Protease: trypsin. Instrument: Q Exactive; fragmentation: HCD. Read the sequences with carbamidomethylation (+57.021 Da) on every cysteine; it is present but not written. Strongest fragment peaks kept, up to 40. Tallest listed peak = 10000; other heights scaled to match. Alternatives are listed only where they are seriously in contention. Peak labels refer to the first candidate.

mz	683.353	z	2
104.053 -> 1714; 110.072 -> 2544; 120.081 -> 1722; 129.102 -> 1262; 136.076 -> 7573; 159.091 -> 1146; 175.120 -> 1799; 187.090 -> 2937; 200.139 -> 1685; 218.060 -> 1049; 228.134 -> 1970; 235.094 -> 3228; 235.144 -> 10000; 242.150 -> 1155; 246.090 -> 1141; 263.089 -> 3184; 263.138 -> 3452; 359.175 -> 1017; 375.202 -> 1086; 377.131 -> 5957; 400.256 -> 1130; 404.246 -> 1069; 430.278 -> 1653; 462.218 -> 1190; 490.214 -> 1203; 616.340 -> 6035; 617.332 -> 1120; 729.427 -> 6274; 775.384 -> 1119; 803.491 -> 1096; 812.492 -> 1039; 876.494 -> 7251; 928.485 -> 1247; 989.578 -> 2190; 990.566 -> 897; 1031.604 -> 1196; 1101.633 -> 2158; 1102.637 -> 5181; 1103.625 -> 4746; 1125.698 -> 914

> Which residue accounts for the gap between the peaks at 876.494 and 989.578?
They sit 113.084 apart, and that matches leucine or isoleucine (L/I) (residue mass 113.084).

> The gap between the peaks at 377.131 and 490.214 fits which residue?
The two peaks differ by 113.083; this matches leucine or isoleucine (L/I), residue mass 113.084.

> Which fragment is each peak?
175.120: y1+, 430.278: y4+, 616.340: y6+, 729.427: y7+, 876.494: y8+, 989.578: y9+, 1103.625: y10+, 263.089: b2+, 377.131: b3+, 490.214: b4+, 235.094: a2+, 462.218: a4+, 200.139: NL-CO internal, 228.134: NL internal, 246.090: MN internal, 359.175: MNL internal, 375.202: NLF internal, 104.053: immonium M, 120.081: immonium F

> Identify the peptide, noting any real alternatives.
MMNLFLGEGVVR
Est. probability: 0.99

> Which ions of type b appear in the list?
b2, b3 and b4.

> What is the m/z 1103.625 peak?
m/z: 1103.625 | Ion: y10+ | Description: the last 10 residues (NLFLGEGVVR), charge 1+